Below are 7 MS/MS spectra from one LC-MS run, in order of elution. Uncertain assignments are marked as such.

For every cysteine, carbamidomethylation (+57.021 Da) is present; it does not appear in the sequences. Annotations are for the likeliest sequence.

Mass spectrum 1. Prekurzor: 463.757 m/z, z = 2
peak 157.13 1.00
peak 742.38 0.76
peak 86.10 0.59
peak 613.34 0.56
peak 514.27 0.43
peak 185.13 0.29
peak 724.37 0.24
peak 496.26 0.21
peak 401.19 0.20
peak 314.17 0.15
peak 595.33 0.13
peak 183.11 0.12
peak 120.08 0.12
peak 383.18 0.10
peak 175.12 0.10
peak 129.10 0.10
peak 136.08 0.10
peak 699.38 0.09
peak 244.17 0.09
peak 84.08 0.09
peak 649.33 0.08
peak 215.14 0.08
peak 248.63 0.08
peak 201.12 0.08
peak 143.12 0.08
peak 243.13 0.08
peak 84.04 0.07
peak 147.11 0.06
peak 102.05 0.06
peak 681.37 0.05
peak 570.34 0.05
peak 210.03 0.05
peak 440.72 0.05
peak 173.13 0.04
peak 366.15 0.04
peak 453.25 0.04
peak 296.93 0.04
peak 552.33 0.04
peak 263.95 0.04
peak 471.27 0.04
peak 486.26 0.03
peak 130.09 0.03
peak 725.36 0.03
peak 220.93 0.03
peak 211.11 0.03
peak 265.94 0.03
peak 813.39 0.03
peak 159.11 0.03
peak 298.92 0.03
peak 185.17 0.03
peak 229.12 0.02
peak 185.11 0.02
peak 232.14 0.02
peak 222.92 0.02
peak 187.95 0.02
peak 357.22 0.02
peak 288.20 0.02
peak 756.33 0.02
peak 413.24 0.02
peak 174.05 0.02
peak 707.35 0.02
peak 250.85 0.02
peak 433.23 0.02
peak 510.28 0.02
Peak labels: nothing assigned
Peptide call: unidentified
Neutral mass: 925.499 Da

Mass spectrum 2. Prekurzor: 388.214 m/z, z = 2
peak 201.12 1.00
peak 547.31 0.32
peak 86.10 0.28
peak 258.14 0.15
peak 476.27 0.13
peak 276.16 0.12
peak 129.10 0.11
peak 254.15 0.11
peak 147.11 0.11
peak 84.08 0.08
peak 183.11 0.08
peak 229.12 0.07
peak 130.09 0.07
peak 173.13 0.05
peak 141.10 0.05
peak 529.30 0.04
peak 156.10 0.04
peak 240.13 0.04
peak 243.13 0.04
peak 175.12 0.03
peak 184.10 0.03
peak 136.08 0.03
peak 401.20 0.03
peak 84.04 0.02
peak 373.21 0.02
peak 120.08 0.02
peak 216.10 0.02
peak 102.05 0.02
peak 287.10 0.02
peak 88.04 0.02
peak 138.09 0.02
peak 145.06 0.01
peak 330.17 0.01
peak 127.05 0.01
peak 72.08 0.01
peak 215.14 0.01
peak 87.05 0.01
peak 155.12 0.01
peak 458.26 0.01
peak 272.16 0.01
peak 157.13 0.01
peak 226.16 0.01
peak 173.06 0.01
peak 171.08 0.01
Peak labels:
147.11	y1+ +K
276.16	y2+ +E
476.27	y4+ +SL
547.31	y5+ +A
229.12	b2+ +DL
129.10	y1-H2O+
130.09	y1-NH3+
258.14	y2-H2O+
458.26	y4-H2O+
529.30	y5-H2O+
88.04	a1+
201.12	a2+
272.16	a3+
215.14	LE-CO internal
243.13	LE internal
330.17	SLE internal
401.20	ASLE internal
84.04	E-H2O immonium
84.08	K-NH3 immonium
86.10	L/I immonium
102.05	E immonium
Peptide call: DLASLEK
Reliability: uncertain, 55%
Neutral mass: 774.413 Da

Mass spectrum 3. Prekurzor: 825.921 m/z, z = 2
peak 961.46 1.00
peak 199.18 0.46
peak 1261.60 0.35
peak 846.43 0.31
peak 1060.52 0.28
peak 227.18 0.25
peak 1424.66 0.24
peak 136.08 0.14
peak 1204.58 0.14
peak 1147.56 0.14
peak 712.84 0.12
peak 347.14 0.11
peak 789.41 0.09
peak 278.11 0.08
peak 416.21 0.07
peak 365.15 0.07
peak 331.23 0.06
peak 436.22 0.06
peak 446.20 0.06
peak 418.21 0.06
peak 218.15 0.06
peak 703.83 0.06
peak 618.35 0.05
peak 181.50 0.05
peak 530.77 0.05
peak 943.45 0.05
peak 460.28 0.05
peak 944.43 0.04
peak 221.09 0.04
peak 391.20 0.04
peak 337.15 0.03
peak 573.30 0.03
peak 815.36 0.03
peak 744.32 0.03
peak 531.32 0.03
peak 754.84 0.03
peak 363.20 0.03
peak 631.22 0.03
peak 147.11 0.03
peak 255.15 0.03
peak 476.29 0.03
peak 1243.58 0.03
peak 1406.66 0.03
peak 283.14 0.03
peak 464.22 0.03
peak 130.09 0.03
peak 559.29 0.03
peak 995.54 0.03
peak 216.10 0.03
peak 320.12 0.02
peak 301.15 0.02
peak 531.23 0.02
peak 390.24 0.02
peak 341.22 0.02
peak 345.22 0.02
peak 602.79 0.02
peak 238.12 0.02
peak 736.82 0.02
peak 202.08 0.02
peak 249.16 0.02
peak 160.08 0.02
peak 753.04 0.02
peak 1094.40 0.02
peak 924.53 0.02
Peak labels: nothing assigned
Peptide call: unassigned
Neutral mass: 1649.827 Da

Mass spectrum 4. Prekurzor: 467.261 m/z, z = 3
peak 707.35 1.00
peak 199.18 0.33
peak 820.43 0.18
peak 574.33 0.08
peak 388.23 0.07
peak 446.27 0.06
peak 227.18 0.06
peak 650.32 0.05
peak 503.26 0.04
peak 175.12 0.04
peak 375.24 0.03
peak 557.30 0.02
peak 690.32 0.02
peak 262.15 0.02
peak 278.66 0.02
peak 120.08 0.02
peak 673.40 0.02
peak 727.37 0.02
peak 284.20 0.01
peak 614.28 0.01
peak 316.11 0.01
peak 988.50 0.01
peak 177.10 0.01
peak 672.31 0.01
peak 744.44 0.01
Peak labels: nothing assigned
Peptide call: unassigned
Neutral mass: 1398.761 Da
Seems to contain ions of: IIGFDNVR/2 at m/z 467.26, with y1+ 175.12, b2+ 227.18, b3+ 284.20, y3+ 388.23, y4+ 503.26, y5+ 650.32, y6+ 707.35, y7+ 820.43

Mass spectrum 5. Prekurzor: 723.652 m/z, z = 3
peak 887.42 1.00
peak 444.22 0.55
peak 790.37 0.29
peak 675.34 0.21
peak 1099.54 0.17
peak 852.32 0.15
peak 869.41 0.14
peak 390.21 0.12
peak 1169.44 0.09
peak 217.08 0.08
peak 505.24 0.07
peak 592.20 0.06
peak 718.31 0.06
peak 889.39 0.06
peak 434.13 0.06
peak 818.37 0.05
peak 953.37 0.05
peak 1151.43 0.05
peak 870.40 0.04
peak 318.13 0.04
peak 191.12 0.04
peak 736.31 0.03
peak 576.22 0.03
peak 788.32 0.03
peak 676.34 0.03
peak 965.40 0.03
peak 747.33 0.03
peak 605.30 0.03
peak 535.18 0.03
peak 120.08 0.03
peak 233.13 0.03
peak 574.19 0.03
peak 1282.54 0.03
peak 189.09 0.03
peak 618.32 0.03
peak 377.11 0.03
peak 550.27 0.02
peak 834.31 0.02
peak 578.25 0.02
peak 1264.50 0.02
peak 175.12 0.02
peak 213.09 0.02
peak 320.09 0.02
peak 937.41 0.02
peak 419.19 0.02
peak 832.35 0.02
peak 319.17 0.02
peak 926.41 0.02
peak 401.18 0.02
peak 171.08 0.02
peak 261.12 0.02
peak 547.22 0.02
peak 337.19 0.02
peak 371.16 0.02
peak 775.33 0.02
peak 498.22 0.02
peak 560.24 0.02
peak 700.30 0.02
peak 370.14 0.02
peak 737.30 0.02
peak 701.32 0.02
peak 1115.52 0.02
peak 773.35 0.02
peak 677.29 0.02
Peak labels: nothing assigned
Peptide call: none found
Neutral mass: 2167.934 Da
Seems to contain ions of: TDTPYGTGGGM(+15.99)DLPNGLDASGR/3 at m/z 723.33, with y1+ 175.12, b2+ 217.08, b3+ 318.13, y3+ 319.17, y4+ 390.21, y5+ 505.24, b5+ 578.25, y6+ 618.32, y7+ 675.34, b7+ 736.31, b12+ 1169.44

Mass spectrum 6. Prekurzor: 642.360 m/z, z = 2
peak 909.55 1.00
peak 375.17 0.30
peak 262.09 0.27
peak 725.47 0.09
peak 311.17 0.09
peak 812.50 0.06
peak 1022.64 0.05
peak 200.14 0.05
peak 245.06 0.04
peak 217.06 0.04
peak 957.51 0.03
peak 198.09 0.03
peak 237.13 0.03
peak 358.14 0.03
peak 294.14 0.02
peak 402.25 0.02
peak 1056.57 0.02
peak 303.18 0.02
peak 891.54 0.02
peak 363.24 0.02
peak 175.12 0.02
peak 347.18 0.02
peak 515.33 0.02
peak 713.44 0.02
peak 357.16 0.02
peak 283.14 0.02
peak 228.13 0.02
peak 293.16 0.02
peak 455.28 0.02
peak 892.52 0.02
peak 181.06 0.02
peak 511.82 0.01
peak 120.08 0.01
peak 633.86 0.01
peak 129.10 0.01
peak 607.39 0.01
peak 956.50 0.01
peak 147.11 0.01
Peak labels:
175.12	y1+ +R
303.18	y2+ +Q
402.25	y3+ +V
515.33	y4+ +L
725.47	y6+ +PL
363.24	y6++
812.50	y7+ +S
909.55	y8+ +P
455.28	y8++
1022.64	y9+ +L
511.82	y9++
262.09	b2+ +M(+15.99)N
375.17	b3+ +L
891.54	y8-H2O+
892.52	y8-NH3+
198.09	b2-CH4SO+
245.06	b2-NH3+
311.17	b3-CH4SO+
357.16	b3-H2O+
358.14	b3-NH3+
347.18	a3+
200.14	NL-CO internal
228.13	NL internal
Peptide call: M(+15.99)NLPSPLLVQR
Reliability: secure, 99%
Cleavages seen: 8 of 10 | Neutral mass: 1282.705 Da

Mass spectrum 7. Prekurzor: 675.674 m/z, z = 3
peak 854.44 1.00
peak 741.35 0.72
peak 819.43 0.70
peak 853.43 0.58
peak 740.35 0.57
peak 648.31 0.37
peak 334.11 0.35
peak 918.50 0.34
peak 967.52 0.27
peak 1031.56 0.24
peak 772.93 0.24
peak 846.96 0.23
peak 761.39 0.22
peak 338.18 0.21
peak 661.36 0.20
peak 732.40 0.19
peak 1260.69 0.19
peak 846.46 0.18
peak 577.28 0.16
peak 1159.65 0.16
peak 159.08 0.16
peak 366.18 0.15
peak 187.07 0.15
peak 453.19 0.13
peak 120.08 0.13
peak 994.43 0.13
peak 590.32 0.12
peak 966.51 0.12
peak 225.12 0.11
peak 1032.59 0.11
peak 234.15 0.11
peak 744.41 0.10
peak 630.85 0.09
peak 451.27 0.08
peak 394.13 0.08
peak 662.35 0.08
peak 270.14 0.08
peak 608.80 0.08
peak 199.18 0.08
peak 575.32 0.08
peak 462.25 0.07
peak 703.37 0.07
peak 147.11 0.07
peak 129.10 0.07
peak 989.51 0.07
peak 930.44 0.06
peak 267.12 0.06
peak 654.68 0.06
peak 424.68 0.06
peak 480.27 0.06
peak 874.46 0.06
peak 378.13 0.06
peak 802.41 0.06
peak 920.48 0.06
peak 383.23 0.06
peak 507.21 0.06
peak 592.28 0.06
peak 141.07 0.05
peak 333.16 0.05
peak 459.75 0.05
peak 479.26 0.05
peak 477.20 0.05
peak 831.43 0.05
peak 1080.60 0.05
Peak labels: nothing assigned
Peptide call: unknown
Neutral mass: 2024.000 Da

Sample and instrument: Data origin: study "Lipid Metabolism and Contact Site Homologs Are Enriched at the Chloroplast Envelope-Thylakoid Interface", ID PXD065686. Taxonomy: Lathyrus oleraceus. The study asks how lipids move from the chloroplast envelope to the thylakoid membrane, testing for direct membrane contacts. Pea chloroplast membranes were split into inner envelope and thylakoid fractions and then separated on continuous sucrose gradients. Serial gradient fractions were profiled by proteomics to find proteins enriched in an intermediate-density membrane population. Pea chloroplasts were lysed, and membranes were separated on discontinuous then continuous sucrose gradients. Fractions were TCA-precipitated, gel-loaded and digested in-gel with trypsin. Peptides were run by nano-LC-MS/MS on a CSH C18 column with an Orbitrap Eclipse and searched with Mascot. Sample details: material: chloroplast membrane fraction; extract: sucrose gradient membrane fraction, in-gel tryptic digest. Peptides were produced with trypsin as the protease. The mass spectrometer was Orbitrap Eclipse.